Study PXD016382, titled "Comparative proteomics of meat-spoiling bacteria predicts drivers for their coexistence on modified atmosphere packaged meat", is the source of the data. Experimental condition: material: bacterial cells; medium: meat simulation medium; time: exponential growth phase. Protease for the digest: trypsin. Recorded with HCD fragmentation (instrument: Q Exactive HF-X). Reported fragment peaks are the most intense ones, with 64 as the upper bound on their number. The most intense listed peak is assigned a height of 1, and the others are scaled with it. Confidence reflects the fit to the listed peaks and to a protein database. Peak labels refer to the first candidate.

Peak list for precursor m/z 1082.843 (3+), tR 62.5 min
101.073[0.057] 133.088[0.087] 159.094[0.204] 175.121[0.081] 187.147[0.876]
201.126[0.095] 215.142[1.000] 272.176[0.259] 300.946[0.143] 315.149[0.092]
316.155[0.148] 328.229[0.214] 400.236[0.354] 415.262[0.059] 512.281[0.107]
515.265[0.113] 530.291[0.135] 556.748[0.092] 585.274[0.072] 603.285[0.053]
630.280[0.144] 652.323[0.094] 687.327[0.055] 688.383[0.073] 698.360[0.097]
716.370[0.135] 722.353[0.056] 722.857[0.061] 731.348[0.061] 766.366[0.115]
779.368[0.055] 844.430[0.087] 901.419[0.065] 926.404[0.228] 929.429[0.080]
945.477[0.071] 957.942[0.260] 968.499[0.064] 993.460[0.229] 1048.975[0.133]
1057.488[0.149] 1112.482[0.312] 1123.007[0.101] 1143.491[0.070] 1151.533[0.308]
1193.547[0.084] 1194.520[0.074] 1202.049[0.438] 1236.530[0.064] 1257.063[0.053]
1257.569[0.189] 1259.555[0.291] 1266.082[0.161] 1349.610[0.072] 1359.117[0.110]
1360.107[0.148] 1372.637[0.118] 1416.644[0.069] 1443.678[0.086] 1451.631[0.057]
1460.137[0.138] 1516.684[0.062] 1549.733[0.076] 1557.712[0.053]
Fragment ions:
175.121,y1
272.176,y2
400.236,y3
515.265,y4
652.323,y5
766.366,y6
926.404,y7
1112.482,y8
556.748,y8++
1259.555,y9
630.280,y9++
1372.637,y10
1443.678,y11
722.353,y11++
1557.712,y12
779.368,y12++
929.429,y15++
957.942,y16++
993.460,y17++
1057.488,y18++
1123.007,y19++
1151.533,y20++
1202.049,y21++
1266.082,y22++
1359.117,y23++
1416.644,y24++
1460.137,y25++
1516.684,y26++
215.142,b2
328.229,b3
415.262,b4
530.291,b5
716.370,b6
844.430,b7
945.477,b8
1048.975,y18-NH3++
1193.547,y21-NH3++
1257.063,y22-H2O++
1257.569,y22-NH3++
1451.631,y25-NH3++
512.281,b5-H2O
698.360,b6-H2O
187.147,a2
201.126,int. LS
315.149,int. WQ
316.155,int. LSD
101.073,Imm-Q
159.094,Imm-W
722.857,y11++ iso1
Possible identities:
* TLLSDWQTGMQAGGGWNALFWC(cam)NHDQPR, probability 99%
Mods: carbamidomethylation on C22; Formula: C143H204N42O42S2; Intensity explained: 88%; Bond coverage: 24 of 27; Species: Brochothrix thermosphacta; Observed mass: 3245.507 Da; Residues whose order the peaks leave open: T1-L2, G14-W16